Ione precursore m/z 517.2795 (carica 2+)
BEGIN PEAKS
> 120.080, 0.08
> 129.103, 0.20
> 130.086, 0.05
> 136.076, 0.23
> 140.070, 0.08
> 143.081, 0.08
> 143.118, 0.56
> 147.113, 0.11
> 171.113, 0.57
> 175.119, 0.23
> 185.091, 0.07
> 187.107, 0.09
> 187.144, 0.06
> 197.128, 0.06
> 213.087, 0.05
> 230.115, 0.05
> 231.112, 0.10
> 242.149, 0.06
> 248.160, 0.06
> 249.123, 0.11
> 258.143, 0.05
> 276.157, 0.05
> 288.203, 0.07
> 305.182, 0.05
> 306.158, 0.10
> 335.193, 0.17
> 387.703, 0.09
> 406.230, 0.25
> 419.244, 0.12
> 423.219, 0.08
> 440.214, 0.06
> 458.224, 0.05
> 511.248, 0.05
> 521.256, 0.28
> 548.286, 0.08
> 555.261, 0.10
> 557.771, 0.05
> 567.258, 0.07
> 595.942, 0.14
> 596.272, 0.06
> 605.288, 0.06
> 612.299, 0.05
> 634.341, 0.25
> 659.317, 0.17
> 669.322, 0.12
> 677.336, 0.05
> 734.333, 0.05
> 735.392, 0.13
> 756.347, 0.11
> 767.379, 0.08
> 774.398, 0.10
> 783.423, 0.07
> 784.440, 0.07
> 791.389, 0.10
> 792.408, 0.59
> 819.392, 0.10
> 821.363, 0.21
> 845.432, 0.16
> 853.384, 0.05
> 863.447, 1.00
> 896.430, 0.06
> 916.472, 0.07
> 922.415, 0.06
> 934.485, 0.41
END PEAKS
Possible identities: {"VAAGTLDASTK": "99%"}
Modified residues: none
Monoisotopic mass: 1032.5451 Da
Precursor mass error: -0.7 ppm
Bond coverage: 10 of 10
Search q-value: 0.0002
Species: Homo sapiens
Annotated peaks: 129.10 = y1-H2O, 130.09 = y1-NH3, 143.08 = int AA, 143.12 = a2, 147.11 = y1, 171.11 = b2, 230.12 = int AGT, 242.15 = b3, 248.16 = y2, 335.19 = y3, 387.70 = y8-H2O 2+, 406.23 = y4, 423.22 = y9-H2O 2+, 521.26 = y5, 634.34 = y6, 735.39 = y7, 774.40 = y8-H2O, 792.41 = y8, 845.43 = y9-H2O, 863.45 = y9, 916.47 = y10-H2O, 934.49 = y10

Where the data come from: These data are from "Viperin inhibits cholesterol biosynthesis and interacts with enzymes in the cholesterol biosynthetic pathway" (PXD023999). organism=Homo sapiens. The study asks how the antiviral protein viperin affects cholesterol biosynthesis and which proteins it binds. FLAG-tagged viperin or empty vector was expressed in HEK293T cells, and anti-FLAG immunoprecipitates were analysed by label-free proteomics in triplicate to define the viperin interactome. Peptides were generated by digestion with trypsin. These are HCD spectra acquired on Orbitrap Fusion.